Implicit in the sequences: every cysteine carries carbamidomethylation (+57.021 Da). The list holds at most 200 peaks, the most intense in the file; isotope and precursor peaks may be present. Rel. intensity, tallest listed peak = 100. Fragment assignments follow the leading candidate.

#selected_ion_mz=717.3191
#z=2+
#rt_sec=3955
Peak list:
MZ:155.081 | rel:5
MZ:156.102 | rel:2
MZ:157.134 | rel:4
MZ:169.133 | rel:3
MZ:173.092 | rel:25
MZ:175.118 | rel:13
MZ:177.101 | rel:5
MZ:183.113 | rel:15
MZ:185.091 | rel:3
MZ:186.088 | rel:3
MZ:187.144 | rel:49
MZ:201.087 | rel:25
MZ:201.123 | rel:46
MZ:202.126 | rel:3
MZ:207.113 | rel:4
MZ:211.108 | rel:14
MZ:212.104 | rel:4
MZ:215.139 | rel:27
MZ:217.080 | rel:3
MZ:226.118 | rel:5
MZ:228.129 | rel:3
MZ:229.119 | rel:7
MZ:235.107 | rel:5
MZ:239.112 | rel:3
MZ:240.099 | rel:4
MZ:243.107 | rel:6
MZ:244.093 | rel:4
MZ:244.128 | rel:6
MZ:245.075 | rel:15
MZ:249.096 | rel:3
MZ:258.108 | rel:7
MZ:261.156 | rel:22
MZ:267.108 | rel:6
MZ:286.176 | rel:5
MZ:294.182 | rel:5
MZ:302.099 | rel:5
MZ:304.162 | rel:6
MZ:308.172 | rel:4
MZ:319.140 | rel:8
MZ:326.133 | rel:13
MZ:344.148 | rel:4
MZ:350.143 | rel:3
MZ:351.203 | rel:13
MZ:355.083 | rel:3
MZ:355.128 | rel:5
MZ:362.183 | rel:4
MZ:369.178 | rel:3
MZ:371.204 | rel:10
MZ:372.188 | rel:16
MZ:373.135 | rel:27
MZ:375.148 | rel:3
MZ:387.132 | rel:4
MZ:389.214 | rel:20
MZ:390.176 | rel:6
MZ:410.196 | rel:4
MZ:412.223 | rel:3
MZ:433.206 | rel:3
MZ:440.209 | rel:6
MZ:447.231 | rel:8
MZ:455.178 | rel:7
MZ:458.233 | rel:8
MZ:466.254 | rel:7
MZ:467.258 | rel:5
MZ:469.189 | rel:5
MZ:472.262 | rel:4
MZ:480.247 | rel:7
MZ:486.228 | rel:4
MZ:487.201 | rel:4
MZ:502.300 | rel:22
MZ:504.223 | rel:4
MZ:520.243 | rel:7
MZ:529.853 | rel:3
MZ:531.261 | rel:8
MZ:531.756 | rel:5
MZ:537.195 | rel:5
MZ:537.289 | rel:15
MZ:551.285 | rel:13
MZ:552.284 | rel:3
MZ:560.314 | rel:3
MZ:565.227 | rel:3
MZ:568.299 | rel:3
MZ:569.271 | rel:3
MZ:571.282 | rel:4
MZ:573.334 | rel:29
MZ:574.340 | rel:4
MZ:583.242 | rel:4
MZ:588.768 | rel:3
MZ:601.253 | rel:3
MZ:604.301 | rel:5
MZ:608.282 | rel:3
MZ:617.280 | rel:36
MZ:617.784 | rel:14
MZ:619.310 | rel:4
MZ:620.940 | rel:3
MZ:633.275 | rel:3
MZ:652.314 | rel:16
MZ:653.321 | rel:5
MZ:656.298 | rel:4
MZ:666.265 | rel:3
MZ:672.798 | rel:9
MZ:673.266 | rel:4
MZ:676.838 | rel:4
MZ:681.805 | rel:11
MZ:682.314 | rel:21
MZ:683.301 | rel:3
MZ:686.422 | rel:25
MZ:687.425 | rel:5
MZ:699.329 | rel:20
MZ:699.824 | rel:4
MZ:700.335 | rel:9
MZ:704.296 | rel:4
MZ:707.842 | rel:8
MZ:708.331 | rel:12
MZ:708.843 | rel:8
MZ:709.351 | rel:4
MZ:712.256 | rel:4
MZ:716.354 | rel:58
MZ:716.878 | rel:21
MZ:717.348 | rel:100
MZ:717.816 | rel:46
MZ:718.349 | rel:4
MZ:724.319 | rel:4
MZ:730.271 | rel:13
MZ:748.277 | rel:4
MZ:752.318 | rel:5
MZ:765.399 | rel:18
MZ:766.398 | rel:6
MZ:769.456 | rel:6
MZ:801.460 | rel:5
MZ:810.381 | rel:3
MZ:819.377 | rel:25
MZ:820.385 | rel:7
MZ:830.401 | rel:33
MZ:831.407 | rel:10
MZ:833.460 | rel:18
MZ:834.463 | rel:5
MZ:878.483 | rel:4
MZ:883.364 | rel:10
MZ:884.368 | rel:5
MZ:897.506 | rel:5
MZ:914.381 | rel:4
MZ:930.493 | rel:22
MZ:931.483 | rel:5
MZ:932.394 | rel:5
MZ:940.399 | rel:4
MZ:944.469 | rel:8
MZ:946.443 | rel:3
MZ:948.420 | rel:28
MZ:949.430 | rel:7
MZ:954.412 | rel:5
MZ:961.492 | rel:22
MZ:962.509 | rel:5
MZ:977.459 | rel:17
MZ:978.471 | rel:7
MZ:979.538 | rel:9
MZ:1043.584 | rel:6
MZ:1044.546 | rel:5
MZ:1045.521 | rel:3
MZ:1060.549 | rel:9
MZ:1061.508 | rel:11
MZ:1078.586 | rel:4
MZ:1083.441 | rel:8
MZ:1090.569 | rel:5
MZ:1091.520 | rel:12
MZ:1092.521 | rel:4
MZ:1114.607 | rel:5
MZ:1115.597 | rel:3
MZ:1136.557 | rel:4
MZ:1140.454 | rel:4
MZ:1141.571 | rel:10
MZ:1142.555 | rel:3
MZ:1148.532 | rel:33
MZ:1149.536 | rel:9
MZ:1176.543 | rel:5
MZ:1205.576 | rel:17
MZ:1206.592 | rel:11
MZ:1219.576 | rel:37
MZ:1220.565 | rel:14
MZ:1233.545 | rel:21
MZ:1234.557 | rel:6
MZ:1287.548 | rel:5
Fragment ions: 294.182: y2 +FK, 351.203: y3 +G, 480.247: y4 +E, 551.285: y5 +A, 682.314: y6 +M, 819.377: y7 +H, 410.196: y7 2+, 948.420: y8 +E, 1061.508: y9 +I, 531.261: y9 2+, 1176.543: y10 +D, 588.768: y10 2+, 1233.545: y11 +G, 617.280: y11 2+, 681.805: y12 2+ +E, 201.087: b2 +AE, 258.108: b3 +G, 373.135: b4 +D, 486.228: b5 +I, 752.318: b7 +EH, 883.364: b8 +M, 954.412: b9 +A, 1083.441: b10 +E, 1140.454: b11 +G, 1287.548: b12 +F, 608.282: y11-H2O 2+, 672.798: y12-H2O 2+, 240.099: b3-H2O, 355.128: b4-H2O, 173.092: a2, 302.099: int. EGD, 469.189: int. EHMA, 552.284: y5 iso1, 617.784: y11 2+ iso1, 820.385: y7 iso1, 884.368: b8 iso1, 949.430: y8 iso1, 1234.557: y11 iso1
Suggested sequence: AEGDIEHMAEGFK - near certain, 99%
Elemental formula: C61H92N16O22S | Theoretical neutral mass: 1432.6293 Da | Precursor error: -3.9 ppm | Bonds covered: 12 of 12 | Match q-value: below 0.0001 | Precursor neutral mass: 1432.624 Da
Probably mixed in: TLAGNFNPVSEER (2+, m/z 717.35): 175.118: y1, 215.139: b2, 286.176: b3, 304.162: y2, 433.206: y3, 716.354: y6, 718.349: b7, 830.401: y7, 1148.532: y10, 1219.576: y11

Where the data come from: Material from Cricetulus griseus was analysed. Sample conditions: strain: CHO-K1 (monoclonal antibody producing); material: cells; medium: SFM-II; treatment: temperature shift to 31 °C. Digested with trypsin. How were the spectra acquired? On Orbitrap Eclipse, using HCD.